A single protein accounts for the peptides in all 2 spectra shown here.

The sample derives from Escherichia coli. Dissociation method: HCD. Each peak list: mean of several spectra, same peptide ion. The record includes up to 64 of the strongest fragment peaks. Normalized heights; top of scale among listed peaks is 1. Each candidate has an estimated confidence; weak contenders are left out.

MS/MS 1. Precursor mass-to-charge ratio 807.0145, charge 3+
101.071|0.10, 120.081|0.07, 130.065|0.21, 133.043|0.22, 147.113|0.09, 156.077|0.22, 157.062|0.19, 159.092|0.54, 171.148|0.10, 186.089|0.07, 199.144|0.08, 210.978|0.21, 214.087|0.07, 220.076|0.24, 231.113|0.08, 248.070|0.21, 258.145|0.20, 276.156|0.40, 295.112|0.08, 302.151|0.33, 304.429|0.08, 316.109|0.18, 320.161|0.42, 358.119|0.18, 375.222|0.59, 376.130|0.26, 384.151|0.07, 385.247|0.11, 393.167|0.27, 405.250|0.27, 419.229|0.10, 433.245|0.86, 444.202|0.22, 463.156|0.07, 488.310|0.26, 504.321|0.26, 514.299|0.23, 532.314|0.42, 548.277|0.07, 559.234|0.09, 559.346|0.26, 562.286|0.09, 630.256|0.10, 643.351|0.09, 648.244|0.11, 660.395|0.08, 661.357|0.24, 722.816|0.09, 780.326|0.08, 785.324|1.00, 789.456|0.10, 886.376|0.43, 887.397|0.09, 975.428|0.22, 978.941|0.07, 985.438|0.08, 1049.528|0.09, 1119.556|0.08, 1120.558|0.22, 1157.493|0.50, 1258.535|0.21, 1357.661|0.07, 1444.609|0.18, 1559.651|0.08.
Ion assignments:
* 156.077 = y1
* 316.109 = y2
* 444.202 = y3
* 559.234 = y4
* 785.324 = y6
* 393.167 = y6²⁺
* 886.376 = y7
* 985.438 = y8
* 1157.493 = y10
* 1258.535 = y11
* 1444.609 = y12
* 722.816 = y12²⁺
* 1559.651 = y13
* 780.326 = y13²⁺
* 978.941 = y17²⁺
* 248.070 = b2
* 376.130 = b3
* 463.156 = b4
* 648.244 = b6
* 975.428 = b9
* 358.119 = b3-H2O
* 133.043 = a1
* 220.076 = a2
* 186.089 = int. GQ
* 630.256 = int. PEDKC(+57.02)
* 101.071 = imm Q
* 159.092 = imm W
Best hit: C(+57.02)SQSGQVLDWTGDVTPEDKC(+57.02)H, 99%

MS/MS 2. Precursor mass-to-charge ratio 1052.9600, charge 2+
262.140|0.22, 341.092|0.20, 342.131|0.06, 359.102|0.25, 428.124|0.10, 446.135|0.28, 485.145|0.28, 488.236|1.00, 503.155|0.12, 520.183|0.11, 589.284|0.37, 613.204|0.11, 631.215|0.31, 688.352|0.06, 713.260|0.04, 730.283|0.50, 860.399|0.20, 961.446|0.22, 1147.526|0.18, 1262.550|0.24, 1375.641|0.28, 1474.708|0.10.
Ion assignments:
* 262.140 = y2
* 488.236 = y4
* 589.284 = y5
* 688.352 = y6
* 860.399 = y8
* 961.446 = y9
* 1147.526 = y10
* 1262.550 = y11
* 1375.641 = y12
* 1474.708 = y13
* 359.102 = b3
* 446.135 = b4
* 503.155 = b5
* 631.215 = b6
* 730.283 = b7
* 341.092 = b3-H2O
* 428.124 = b4-H2O
* 485.145 = b5-H2O
* 613.204 = b6-H2O
* 713.260 = b7-NH3
* 342.131 = int. PED
Best hit: C(+39.99)SQSGQVLDWTGDVTPEDK, 99%

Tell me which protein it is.
NAD-dependent protein deacylase (cobB, P75960).

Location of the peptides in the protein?
CSQSGQVLDWTGDVTPEDK (155-173), CSQSGQVLDWTGDVTPEDKCH (155-175).

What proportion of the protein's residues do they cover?
Coverage 8% (21/279 residues).